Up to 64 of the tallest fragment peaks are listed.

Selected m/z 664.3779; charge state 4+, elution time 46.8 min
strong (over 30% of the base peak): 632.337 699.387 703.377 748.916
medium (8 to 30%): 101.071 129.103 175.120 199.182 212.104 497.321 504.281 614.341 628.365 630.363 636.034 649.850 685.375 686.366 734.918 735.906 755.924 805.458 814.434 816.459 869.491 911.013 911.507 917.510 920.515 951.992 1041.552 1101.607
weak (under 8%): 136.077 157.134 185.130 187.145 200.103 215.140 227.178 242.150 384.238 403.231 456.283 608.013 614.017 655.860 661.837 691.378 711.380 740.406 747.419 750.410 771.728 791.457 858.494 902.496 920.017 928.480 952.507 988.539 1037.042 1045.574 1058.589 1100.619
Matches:
#1 RQVLMGENLKEVVLQTIAQTVER | 0.99
Modified residues: none; Theoretical neutral mass: 2653.4585 Da; Error: +9.0 ppm; From protein: Protein translocase subunit SecA (secA, A0A1M6BYY3); Precursor neutral mass: 2653.482 Da; Order not shown by the fragments: R1-V3, K10-E11, V21-E22
Fragment assignments: 101.071 = Imm-Q, 157.134 = int(IA-28), 175.120 = y1, 185.130 = int(IA), 187.145 = int(TI-28), 200.103 = int(AQ), 215.140 = int(TI), 242.150 = int(LQ), 384.238 = b3, 403.231 = y3, 456.283 = int(KEVV), 497.321 = b4, 504.281 = y4, 628.365 = b5, 632.337 = y5, 649.850 = b11^2, 685.375 = b6, 699.387 = b12^2, 703.377 = y6, 734.918 = y13-17^2, 740.406 = b13-17^2, 748.916 = b13^2, 805.458 = b14^2, 814.434 = b7, 816.459 = y7, 869.491 = b15^2, 911.013 = b16-18^2, 911.507 = b16-17^2, 917.510 = y8, 920.017 = b16^2, 920.515 = b16^2 M+1, 928.480 = b8, 1041.552 = b9, 1045.574 = y9

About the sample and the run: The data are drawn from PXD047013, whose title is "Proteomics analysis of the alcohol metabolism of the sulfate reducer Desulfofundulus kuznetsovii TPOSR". Organism of origin: Desulfofundulus sp. TPOSR. The sample: strain: TPOSR (DSM 110707); genome: GCF_011393055.1; material: cells; treatment: lactate (20 mM) as electron donor; time: mid-exponential phase. Protease for the digest: trypsin. Instrument: Orbitrap Exploris 480; fragmentation: HCD.